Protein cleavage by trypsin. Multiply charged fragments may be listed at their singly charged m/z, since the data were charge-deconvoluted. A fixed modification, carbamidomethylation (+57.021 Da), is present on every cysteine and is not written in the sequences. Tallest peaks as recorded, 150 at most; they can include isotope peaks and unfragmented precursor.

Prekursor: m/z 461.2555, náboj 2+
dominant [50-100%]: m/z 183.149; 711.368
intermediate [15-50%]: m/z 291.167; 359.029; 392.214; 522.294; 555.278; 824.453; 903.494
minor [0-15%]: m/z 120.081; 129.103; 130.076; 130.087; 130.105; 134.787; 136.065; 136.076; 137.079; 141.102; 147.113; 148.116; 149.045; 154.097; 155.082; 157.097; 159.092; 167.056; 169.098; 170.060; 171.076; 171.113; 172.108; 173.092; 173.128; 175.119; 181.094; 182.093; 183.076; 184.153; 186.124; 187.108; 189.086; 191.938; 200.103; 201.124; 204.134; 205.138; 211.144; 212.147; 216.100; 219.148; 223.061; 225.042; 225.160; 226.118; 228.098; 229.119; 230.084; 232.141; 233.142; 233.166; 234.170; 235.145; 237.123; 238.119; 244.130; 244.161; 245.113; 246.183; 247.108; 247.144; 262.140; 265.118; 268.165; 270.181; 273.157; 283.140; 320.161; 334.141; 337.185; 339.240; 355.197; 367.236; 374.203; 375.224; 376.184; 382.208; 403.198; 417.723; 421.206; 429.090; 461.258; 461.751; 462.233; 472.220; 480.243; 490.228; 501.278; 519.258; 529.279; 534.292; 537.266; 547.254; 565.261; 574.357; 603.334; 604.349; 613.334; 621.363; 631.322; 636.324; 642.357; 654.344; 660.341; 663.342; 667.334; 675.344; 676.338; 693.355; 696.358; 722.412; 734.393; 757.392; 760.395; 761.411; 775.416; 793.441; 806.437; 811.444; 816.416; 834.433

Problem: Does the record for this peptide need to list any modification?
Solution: Nope.

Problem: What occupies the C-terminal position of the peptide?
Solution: Lysine, written K.

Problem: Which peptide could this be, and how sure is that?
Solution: {"PIGVYTSGK": "very strong"}

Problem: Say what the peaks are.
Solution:
ion	m/z
y7	711.368
a2	183.149
y8	824.453
y4	392.214
y5	555.278
y3	291.167
y2	204.134
b3	268.165
imm Y	136.076
y1	147.113
b2	211.144
y1-H2O	129.103
precursor++	461.258
GVY internal	320.161
a2 M+1	184.153
y7-H2O	693.355
y1-NH3	130.087
y6	654.344
YT internal	265.118
a4	339.240
y5-H2O	537.266
GVYT internal	421.206
y8-H2O	806.437
y2-H2O	186.124
YT-H2O internal	247.108
b4	367.236
y4-H2O	374.203
b8-H2O	757.392
y3-H2O	273.157
YT-CO internal	237.123
IGV internal	270.181
GV internal	157.097
IG internal	171.113
TS-H2O internal	171.076
b2 M+1	212.147
y2 M+1	205.138
imm Y M+1	137.079
b6-H2O	613.334
y1-H2O M+1	130.105
TS internal	189.086
y2-NH3	187.108
y1 M+1	148.116

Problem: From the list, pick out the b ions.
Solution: b2, b3 and b4.

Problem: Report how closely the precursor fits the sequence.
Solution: The theoretical value, m/z 461.2556, yields a relative error of -0.3 ppm.